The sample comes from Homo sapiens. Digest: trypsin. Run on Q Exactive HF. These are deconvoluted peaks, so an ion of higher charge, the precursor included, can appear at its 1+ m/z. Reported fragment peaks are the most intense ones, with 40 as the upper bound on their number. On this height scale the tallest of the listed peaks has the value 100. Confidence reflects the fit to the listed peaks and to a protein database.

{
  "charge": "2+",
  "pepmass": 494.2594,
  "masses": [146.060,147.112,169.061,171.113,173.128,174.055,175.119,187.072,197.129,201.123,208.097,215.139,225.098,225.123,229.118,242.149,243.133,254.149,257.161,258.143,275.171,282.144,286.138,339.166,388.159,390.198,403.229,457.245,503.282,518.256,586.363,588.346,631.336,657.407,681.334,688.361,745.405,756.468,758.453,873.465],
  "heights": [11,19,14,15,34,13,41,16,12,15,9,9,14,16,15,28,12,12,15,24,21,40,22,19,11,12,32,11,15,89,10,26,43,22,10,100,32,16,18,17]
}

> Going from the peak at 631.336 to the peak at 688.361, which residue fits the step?
The peaks are 57.025 apart, matching glycine (G) with residue mass 57.021.

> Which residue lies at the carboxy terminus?
Arginine, symbol R.

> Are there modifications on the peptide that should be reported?
None to report.

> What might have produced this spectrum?
EGLGLDVER
Conf.: 0.99

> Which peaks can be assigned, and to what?
  688.361 y6
  518.256 y4
  631.336 y5
  175.119 y1
  282.144 b3-H2O
  403.229 y3
  286.138 internal GLD
  339.166 b4-H2O
  187.072 b2
  229.118 internal LD
  171.113 internal GL
  201.123 internal LD-CO
  169.061 b2-H2O

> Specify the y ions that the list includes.
y1, y3, y4, y5 and y6.

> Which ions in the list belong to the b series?
b2.

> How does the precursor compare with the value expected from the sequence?
The theoretical value, m/z 494.2589, yields a relative error of +1.0 ppm.

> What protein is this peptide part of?
NF-kappa-B-repressing factor (NKRF, O15226), residues 589 to 597.